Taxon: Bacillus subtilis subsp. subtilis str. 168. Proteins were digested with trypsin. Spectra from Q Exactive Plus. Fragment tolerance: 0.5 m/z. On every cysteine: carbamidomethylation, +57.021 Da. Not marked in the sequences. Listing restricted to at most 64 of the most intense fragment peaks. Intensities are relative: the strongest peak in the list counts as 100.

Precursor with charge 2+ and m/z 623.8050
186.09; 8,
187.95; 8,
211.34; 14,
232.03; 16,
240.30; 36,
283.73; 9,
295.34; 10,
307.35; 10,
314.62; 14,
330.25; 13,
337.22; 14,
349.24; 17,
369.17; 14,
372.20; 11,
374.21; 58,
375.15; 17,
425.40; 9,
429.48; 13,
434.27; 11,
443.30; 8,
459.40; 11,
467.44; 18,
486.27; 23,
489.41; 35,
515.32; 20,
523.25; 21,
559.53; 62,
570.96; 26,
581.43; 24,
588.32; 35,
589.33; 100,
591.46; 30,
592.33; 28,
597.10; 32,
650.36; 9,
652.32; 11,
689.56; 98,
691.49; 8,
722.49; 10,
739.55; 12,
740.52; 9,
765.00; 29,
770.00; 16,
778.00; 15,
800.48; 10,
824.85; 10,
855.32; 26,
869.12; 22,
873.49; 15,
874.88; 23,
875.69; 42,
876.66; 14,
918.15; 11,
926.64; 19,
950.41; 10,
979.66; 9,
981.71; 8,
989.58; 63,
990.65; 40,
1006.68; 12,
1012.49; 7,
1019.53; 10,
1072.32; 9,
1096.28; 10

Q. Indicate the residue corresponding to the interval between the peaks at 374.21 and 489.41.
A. The difference is 115.20, which corresponds to aspartate (D), residue mass 115.03.

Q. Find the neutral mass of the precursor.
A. 1245.595 Da, obtained as 2 × (m/z − 1.00728).

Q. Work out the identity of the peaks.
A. 374.21 [y3] | 489.41 [y4] | 588.32 [y5] | 689.56 [y6] | 875.69 [y8] | 989.58 [y9] | 559.53 [y10^2] | 372.20 [b3] | 429.48 [b4] | 873.49 [b8] | 800.48 [y7-H2O] | 240.30 [b2-H2O] | 375.15 [y3 isotope] | 876.66 [y8 isotope] | 990.65 [y9 isotope]

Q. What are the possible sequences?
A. {"EKNGETVDQAR": "confident, 99%"}

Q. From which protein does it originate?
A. Polyisoprenyl-teichoic acid--peptidoglycan teichoic acid transferase TagT (tagT, Q7WY78), residues 85 to 95.

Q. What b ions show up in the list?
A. b3, b4 and b8.

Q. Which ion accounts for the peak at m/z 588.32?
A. The signal at m/z 588.32 is annotated y5: the last 5 residues (VDQAR), charge 1+.

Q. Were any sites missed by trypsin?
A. Cleavage did not occur after K2; the total is 1.